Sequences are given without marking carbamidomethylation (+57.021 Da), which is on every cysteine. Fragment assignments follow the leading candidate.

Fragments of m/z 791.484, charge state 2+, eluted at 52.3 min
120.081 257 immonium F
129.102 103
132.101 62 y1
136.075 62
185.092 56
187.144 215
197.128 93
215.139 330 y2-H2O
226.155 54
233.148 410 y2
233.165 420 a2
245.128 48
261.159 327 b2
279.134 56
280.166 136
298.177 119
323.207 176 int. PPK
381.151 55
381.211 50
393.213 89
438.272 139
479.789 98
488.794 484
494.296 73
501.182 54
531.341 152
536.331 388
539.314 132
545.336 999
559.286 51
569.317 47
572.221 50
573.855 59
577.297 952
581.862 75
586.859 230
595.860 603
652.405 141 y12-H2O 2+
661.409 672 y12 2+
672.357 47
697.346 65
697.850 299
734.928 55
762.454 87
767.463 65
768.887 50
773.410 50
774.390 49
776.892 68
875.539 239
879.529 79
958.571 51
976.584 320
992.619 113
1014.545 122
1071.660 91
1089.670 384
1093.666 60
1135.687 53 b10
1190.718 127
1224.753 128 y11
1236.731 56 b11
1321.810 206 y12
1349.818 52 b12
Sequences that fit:
1. IFPPKPKDVLTITL	99%
Bonds covered: 6 of 13 | Neutral mass: 1580.953 Da | Stretches of unproven order: I1-F2, P4-L10

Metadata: The sample was prepared from Homo sapiens. Experimental condition: strain: HEK 293T; extract: chymotrypsin digest. For digestion, chymotrypsin was used. Instrument: Q Exactive, HCD.